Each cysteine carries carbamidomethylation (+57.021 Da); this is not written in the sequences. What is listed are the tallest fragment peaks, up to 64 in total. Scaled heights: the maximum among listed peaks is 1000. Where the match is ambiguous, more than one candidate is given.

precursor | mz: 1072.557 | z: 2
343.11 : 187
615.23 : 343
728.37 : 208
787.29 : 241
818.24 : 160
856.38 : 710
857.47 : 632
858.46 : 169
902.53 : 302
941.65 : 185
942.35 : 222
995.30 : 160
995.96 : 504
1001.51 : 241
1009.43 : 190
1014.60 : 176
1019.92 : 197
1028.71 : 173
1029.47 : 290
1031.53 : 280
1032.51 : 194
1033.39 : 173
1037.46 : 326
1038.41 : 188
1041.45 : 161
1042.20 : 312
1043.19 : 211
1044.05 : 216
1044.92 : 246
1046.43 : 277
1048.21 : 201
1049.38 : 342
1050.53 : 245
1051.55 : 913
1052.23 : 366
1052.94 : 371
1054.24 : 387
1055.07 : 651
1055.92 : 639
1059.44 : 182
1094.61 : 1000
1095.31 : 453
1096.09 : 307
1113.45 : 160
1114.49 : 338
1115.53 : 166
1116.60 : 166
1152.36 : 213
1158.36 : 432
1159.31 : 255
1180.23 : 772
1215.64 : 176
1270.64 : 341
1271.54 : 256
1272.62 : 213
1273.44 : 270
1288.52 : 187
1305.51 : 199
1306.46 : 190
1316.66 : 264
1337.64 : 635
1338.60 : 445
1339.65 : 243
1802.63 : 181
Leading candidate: AILVSDAMETGTVQINSAPAR, good
Modifications: none
Elemental formula: C90H154N26O32S
Calculated mass: 2143.0943 Da
Backbone bonds with an ion: 6 of 20
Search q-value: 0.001
Measured neutral mass: 2143.099 Da
Residues whose order the peaks leave open: I2-T10, G11-V13, N16-A18, P19-R21
Fragment assignments:
- y3, 343.11
- y6, 615.23
- y7, 728.37
- y8, 856.38
- b10, 1031.53
- b10 isotope, 1032.51
- y20 2+, 1037.46
- y11, 1113.45
- b13-H2O, 1270.64
- b13-H2O isotope, 1271.54
- b13, 1288.52

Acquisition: The protein sample was treated with trypsin for digestion. Spectra were acquired by CID fragmentation. Fragment tolerance: 0.5 m/z.